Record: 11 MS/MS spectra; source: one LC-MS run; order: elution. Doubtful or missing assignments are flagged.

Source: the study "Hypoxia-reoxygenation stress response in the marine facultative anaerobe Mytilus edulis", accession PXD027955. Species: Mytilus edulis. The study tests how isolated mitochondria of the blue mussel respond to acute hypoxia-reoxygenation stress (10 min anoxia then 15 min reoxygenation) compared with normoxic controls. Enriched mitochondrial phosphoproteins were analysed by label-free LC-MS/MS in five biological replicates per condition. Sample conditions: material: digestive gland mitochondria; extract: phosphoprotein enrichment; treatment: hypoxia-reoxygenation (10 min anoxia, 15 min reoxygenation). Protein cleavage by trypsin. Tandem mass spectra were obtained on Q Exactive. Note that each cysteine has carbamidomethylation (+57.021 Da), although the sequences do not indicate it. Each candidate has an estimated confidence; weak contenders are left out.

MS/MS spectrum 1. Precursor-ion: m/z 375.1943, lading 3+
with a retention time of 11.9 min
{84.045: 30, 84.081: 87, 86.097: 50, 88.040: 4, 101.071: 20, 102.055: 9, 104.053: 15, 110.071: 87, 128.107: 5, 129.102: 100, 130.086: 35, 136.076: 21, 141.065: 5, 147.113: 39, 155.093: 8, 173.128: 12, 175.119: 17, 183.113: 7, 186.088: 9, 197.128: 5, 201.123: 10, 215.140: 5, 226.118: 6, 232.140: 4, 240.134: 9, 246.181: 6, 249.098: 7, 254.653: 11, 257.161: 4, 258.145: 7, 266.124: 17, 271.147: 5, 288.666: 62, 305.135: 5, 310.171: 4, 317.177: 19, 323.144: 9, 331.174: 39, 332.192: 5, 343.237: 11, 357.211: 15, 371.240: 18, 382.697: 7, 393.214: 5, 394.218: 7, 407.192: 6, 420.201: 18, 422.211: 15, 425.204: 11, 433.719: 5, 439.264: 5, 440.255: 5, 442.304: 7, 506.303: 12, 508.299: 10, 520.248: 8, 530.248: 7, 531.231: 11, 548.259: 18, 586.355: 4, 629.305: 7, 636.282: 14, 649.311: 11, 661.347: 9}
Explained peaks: y1 +K 147.11, y2 +V 246.18, y8++ 433.72, b2 +EK 258.15, y1-H2O 129.10, y1-NH3 130.09, y3-H2O 357.21, y8-NH3++ 425.20, b2-H2O 240.13, a1 102.06, imm. E-H2O 84.05, imm. K-NH3 84.08, imm. D 88.04
Best match: EKFDGATEVK (20%) / (ac)-MKM(ox)VIGMQK (10%) / anything else (70%)

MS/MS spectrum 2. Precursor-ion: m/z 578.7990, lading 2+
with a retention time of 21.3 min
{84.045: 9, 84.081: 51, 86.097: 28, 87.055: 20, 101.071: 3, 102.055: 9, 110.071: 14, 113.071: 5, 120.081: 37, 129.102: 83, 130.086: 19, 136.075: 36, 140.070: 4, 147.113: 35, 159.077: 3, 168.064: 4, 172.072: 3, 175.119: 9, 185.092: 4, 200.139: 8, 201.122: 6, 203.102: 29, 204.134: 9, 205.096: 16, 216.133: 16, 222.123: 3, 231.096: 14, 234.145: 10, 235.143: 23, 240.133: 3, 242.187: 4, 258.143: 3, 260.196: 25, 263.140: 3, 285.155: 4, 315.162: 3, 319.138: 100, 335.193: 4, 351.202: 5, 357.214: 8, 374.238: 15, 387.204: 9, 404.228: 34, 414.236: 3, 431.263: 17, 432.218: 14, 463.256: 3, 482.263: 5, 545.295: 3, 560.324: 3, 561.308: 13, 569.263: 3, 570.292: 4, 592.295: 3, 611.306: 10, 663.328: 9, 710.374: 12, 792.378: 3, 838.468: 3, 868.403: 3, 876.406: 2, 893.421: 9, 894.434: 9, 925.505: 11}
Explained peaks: nothing assigned
Best match: unidentified

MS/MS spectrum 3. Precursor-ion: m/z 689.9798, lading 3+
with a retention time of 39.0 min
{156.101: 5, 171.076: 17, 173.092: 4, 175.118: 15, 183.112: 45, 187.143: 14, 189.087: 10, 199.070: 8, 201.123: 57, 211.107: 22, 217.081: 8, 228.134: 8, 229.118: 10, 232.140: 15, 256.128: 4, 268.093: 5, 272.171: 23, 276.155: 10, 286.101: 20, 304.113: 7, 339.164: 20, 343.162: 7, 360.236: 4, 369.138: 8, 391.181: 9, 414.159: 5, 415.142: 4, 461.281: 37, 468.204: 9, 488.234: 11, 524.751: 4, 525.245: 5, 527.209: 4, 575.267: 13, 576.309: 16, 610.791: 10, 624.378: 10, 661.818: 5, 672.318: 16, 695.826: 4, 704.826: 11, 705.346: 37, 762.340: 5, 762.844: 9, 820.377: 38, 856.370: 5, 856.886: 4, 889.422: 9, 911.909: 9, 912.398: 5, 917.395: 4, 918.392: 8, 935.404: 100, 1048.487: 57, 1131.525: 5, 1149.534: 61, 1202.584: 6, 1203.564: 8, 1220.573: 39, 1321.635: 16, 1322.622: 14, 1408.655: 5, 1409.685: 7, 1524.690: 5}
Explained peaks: nothing assigned
Best match: unidentified

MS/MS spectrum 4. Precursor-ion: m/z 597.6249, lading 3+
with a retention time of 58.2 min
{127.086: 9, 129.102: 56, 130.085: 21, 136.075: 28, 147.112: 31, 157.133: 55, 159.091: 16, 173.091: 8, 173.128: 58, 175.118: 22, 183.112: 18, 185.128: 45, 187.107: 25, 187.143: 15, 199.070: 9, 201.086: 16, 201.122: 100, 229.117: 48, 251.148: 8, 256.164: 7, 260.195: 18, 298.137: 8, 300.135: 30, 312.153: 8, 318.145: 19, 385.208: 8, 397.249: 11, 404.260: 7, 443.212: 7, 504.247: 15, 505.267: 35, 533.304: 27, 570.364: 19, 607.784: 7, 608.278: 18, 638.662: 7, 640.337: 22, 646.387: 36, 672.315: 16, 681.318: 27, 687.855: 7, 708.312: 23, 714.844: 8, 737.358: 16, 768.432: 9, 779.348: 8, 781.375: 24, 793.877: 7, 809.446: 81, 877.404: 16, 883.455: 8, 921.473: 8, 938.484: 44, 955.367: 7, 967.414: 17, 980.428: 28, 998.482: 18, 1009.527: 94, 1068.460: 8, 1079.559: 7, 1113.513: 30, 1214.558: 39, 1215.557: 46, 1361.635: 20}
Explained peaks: nothing assigned
Best match: no peptide assigned

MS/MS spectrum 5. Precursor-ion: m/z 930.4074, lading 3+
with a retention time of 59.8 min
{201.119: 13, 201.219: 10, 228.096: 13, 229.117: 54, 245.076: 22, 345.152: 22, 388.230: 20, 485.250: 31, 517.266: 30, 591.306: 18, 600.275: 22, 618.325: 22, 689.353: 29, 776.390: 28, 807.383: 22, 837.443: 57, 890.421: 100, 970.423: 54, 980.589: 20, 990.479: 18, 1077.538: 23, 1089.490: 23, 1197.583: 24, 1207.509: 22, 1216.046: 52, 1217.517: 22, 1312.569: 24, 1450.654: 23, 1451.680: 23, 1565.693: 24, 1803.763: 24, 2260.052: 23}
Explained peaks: nothing assigned
Best match: unknown

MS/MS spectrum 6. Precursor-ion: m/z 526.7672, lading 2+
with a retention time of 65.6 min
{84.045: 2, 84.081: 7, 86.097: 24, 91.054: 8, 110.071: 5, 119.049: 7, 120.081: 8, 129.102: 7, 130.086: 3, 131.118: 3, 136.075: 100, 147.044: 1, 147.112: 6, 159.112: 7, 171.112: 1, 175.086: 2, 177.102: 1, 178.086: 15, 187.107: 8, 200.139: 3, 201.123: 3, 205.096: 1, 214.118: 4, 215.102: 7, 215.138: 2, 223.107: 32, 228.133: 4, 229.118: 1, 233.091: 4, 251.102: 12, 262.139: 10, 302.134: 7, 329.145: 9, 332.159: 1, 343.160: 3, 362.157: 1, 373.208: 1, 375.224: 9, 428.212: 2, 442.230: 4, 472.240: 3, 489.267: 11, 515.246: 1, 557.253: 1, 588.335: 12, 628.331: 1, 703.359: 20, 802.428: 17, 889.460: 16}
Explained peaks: y1 +K 147.11, y2 +D 262.14, b2 +VD 215.10, b4 +VN 428.21, b6 +TV 628.33, y1-H2O 129.10, y1-NH3 130.09, a2 187.11, int DVN 329.15, imm. K-NH3 84.08, imm. Y 136.08
Best match: VDVNTVYDK (75%) / SLAEYLNDK (5%) / anything else (20%)
The fragments do not clearly separate these candidates.

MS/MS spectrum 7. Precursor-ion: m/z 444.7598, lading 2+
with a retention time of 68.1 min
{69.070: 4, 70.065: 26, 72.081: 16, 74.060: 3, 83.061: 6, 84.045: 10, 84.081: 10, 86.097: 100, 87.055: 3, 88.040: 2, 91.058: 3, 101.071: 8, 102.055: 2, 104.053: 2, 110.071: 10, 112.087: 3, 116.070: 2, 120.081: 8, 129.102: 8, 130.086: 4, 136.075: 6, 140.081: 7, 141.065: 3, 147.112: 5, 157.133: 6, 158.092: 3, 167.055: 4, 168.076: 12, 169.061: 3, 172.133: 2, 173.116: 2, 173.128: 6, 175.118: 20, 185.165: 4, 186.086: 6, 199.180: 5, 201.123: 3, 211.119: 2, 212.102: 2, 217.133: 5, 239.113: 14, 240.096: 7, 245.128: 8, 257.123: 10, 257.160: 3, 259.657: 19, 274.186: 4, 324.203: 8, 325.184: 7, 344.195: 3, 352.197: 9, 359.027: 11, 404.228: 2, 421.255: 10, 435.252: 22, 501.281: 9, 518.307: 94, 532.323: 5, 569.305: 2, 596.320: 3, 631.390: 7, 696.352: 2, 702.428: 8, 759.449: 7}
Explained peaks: nothing assigned
Best match: unassigned
Seems to contain ions of: QGAIPFVR (2+), giving y1 175.12, b2 186.09, b3 257.12, y2 274.19, y3 421.26, y4 518.31, y5 631.39, y6 702.43, y7 759.45

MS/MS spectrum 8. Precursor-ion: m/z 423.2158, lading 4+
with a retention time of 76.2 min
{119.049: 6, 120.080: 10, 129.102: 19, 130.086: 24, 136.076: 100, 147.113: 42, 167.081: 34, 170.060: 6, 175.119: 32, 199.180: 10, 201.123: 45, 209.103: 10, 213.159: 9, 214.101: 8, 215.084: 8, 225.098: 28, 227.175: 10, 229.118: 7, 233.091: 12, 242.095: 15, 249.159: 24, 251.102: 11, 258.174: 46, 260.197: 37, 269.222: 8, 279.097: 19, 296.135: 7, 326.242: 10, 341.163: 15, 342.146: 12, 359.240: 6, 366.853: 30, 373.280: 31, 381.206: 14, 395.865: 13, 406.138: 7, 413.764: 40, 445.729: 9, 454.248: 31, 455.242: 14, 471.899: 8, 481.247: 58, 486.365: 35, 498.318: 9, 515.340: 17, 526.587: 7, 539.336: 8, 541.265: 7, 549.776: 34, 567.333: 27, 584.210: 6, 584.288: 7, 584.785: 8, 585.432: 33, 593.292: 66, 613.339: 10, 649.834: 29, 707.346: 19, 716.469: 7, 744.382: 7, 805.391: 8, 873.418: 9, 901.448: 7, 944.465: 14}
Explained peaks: nothing assigned
Best match: no reliable match

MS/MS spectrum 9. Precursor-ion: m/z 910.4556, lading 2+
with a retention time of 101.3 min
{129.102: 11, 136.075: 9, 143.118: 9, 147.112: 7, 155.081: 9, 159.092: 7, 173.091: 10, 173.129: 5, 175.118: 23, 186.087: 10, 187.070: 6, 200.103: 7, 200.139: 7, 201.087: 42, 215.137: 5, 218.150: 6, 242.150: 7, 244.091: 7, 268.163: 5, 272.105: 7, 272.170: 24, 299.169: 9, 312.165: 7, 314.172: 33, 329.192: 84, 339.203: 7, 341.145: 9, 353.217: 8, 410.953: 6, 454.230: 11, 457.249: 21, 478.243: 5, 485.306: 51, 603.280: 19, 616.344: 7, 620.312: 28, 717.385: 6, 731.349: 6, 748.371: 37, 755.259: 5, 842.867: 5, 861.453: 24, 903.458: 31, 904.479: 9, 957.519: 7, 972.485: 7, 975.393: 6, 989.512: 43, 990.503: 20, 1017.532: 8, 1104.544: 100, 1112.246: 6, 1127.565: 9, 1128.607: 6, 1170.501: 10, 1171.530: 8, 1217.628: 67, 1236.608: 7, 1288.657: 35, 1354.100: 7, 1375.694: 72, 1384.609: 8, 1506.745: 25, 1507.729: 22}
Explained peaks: y1 +R 175.12, y5 603.28, y11 1375.69, b6 748.37, b7 +L 861.45, b8 +Q 989.51, b10 +VE 1217.63, b3-NH3 341.15, b6-NH3 731.35, b8-NH3 972.49
Best match: (pyro)-QFVSFRLQVEENQGR (50%) / anything else (50%)

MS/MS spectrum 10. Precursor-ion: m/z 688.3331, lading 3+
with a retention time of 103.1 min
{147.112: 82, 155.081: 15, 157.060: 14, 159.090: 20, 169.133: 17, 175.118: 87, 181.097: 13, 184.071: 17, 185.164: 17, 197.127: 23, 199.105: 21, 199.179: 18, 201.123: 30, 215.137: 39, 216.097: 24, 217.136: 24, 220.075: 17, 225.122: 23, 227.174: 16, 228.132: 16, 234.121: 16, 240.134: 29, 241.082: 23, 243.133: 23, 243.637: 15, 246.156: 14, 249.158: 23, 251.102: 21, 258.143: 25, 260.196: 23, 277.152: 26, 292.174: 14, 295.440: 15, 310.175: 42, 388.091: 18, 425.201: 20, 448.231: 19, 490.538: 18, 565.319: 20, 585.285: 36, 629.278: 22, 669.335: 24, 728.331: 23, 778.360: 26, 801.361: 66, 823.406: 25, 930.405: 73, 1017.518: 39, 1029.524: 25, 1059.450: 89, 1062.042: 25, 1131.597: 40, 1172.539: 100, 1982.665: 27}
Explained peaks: y1 +R 175.12, y2 +A 246.16, y4 +MA 448.23, y5 +H 585.29, y7 +SE 801.36, y8 +E 930.41, y9 +E 1059.45, y10 +L 1172.54, b2 +KE 258.14, b6 778.36, b2-H2O 240.13
Best match: KEEIDYLLEESEHMAAR (99%)
Share of listed intensity explained: 36% | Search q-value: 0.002 | Taxon: Mytilus edulis

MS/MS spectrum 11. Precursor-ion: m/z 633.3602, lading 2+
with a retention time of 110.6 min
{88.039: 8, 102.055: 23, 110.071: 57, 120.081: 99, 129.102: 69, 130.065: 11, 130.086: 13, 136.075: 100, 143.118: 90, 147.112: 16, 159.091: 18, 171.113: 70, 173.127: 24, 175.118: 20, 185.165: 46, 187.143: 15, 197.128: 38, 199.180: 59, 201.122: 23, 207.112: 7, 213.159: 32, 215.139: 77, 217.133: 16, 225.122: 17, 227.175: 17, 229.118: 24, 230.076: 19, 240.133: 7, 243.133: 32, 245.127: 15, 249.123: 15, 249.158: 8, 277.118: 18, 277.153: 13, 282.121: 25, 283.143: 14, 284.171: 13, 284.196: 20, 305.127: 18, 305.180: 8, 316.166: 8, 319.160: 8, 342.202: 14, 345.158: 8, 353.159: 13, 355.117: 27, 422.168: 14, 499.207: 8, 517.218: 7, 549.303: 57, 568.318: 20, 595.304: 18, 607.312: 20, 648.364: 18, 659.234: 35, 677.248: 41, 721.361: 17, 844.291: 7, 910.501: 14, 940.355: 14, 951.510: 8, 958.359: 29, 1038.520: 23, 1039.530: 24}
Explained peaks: y1 +K 147.11, y3 +SA 305.18, y5 +PF 549.30, y6 +V 648.36, y8 +YV 910.50, b2 +EL 243.13, y1-H2O 129.10, y1-NH3 130.09, y2-NH3 201.12, b2-H2O 225.12, a1 102.06, a2 215.14, imm. F 120.08, imm. Y 136.08
Best match: ELLYVVPFSAK (90%)
Share of listed intensity explained: 34% | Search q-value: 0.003